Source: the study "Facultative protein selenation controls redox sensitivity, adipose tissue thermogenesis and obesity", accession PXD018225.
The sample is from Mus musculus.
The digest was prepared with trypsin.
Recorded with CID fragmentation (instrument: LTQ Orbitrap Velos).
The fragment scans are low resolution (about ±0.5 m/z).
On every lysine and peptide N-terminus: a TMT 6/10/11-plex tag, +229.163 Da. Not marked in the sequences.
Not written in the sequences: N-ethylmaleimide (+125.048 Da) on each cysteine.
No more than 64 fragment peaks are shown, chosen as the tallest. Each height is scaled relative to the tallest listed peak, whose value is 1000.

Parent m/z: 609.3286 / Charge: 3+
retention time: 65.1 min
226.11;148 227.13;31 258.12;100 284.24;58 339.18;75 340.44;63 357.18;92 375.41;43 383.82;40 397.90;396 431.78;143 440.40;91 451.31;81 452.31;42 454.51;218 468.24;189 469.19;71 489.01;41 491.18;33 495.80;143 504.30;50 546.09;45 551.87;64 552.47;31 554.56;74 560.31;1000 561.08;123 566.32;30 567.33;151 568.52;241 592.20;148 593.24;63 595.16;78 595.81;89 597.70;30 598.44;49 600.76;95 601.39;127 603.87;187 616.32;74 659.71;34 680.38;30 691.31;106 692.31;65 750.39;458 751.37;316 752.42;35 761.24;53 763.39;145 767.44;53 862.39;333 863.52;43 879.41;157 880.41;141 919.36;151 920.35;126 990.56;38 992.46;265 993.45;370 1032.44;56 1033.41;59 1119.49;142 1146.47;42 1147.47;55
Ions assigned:
491.18 → y4+
592.20 → y5+
691.31 → y6+
919.36 → y7+
1032.44 → y8+
1146.47 → y9+
567.33 → b3+
284.24 → b3++
680.38 → b4+
397.90 → b5++
454.51 → b6++
568.52 → b7++
451.31 → y7-H2O++
593.24 → y5+ M+1
Candidate sequences: {"LSHLNLCVTNAMR": "99%"}
Modifications: only the fixed ones; Elemental formula: C75[13C]4H133N22[15N]O22S2; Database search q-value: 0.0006; Protein match: Chitobiosyldiphosphodolichol beta-mannosyltransferase (Alg1, Q921Q3); Taxon: Mus musculus; Stretches of unproven order: L1-H3, N10-R13